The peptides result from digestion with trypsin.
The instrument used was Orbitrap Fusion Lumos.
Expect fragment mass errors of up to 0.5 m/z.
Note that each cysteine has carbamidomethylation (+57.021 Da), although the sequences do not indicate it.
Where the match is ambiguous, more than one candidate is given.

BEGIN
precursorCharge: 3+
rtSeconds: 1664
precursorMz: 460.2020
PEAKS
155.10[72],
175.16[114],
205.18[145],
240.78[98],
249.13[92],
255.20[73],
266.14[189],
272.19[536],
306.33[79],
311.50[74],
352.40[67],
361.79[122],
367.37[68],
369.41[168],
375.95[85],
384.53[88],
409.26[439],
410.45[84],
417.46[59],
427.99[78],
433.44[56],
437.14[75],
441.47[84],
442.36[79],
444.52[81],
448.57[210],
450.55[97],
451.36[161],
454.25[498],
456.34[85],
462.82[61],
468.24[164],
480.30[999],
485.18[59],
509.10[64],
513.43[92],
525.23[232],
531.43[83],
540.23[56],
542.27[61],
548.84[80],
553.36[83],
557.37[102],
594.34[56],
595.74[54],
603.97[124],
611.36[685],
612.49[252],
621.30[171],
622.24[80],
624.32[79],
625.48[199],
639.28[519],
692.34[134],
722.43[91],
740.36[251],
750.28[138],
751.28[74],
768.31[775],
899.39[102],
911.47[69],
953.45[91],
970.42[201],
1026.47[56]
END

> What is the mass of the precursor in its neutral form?
Using (m/z − 1.00728) × 3, the mass is 1377.584 Da.

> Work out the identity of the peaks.
175.16,y(1) +R
272.19,y(2) +P
409.26,y(3) +H
205.18,y(3)^2
480.30,y(4) +A
240.78,y(4)^2
611.36,y(5) +M
306.33,y(5)^2
740.36,y(6) +E
427.99,y(7)^2 +N
911.47,y(8) +G
456.34,y(8)^2
1026.47,y(9) +D
557.37,y(10)^2 +S
266.14,b(2) +HQ
468.24,b(4) +SD
525.23,b(5) +G
639.28,b(6) +N
768.31,b(7) +E
899.39,b(8) +M
450.55,b(8)^2
970.42,b(9) +A
255.20,y(2)-17
361.79,y(6)-18^2
249.13,b(2)-17
750.28,b(7)-18
621.30,y(11)^2 or b(6)-18
454.25,prec-18^3
410.45,y(3) M+1
612.49,y(5) M+1

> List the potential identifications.
HQSDGNEMAHPR
Confidence: 99%

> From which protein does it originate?
Signal-induced proliferation-associated 1-like protein 1 (SIPA1L1, A0A6J0TD81), residues 1482 to 1493.

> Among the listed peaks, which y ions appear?
y1, y2, y3, y4, y5, y6, y7, y8, y9 and y10.

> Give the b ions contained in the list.
b2, b4, b5, b6, b7, b8 and b9.

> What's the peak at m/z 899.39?
m/z 899.39 is labelled b(8), which refers to the first 8 residues (HQSDGNEM), charge 1+.